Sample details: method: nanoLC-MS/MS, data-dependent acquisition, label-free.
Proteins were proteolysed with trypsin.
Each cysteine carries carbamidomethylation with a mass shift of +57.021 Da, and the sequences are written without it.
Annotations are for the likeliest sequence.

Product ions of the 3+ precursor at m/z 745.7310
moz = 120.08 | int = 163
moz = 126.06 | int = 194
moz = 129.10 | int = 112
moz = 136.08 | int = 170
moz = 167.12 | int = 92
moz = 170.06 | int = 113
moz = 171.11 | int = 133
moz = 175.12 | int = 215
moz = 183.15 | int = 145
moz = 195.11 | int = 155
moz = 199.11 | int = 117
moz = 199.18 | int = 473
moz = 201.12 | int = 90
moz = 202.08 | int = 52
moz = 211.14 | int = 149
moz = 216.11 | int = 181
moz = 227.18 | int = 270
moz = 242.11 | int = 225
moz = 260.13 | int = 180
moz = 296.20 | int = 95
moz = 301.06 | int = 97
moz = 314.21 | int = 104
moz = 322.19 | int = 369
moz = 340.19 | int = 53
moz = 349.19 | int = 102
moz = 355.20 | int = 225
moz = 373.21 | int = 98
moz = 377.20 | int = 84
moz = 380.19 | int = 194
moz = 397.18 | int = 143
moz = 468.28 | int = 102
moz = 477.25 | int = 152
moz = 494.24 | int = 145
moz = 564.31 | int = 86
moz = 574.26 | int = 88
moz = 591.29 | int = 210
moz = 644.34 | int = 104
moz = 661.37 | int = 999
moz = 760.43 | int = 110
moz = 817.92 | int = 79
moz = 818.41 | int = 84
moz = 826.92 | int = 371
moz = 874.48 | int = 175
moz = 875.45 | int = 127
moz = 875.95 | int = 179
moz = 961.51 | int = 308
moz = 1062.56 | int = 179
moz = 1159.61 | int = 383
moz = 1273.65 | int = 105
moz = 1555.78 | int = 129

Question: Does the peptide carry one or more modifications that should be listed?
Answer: No, nothing to report.

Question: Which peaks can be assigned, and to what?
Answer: y1 +R at 175.12 | y2 +F at 322.19 | y4 +LE at 564.31 | y5 +P at 661.37 | y6 +V at 760.43 | y7 +N at 874.48 | y8 +S at 961.51 | y9 +T at 1062.56 | y10 +P at 1159.61 | y11 +N at 1273.65 | y14 +PGQ at 1555.78 | y15^2+ +P at 826.92 | y16^2+ +P at 875.45 | b2 +LL at 227.18 | b3 +S at 314.21 | y5-17 at 644.34 | y15-18^2+ at 817.92 | y15-17^2+ at 818.41 | b3-18 at 296.20 | b5-18 at 468.28 | a2 at 199.18 | PP-28 internal at 167.12 | TP-28 internal at 171.11 | PL-28 internal at 183.15 | PP internal at 195.11 | TP internal at 199.11 | LS internal at 201.12 | SN internal at 202.08 | PL internal at 211.14 | SAT-18 internal at 242.11 | SAT internal at 260.13 | PLE internal at 340.19 | PPPG internal at 349.19 | LSAT internal at 373.21 | PPGQ internal at 380.19 | PGQN internal at 397.18 | PPPGQ internal at 477.25 | PPGQN internal at 494.24 | PPPGQN internal at 591.29 | immonium F at 120.08 | y16^2+ iso1 at 875.95

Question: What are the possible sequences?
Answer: LLSATPPPGQNPTSNVPLEFR
Probability correct: 0.99

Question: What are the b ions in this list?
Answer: b2 and b3.

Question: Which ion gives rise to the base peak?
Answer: m/z: 661.37 | Ion: y5 | Description: the last 5 residues (PLEFR), charge 1+

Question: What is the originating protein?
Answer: Neutrophilic granule protein (Predicted) (Ngp, A6I3E3), residues 50 to 70.